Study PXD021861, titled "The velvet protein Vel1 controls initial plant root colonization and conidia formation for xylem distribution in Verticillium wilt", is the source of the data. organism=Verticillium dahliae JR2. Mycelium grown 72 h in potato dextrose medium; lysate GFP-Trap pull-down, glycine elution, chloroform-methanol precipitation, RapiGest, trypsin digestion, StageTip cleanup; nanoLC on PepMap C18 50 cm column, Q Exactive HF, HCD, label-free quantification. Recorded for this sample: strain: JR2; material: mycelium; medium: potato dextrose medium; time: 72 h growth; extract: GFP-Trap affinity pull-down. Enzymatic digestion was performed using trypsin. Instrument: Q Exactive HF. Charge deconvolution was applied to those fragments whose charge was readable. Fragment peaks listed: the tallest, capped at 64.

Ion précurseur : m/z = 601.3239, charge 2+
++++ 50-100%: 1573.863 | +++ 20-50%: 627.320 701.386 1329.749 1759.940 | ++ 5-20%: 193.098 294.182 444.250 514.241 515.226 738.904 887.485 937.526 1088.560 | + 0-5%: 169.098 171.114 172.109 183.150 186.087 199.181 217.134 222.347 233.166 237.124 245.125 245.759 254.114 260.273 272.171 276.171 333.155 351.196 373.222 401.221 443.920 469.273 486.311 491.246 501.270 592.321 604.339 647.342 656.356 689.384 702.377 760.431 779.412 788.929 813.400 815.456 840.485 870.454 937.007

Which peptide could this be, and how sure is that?
* LSNPTGGFRPR: 99%

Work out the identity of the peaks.
y2 (272.171); y8^2 (444.250); y9^2 (501.270); p-H2O^2 (592.321); y6 (689.384); y8-NH3 (870.454); y8 (887.485); y10 (1088.560)

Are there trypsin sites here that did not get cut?
The peptide contains none.

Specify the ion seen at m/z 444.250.
Identity of m/z 444.250: y8^2 - the last 8 residues (PTGGFRPR), charge 2+.

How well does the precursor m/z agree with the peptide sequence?
We calculate m/z 601.3255, so the error is -2.6 ppm.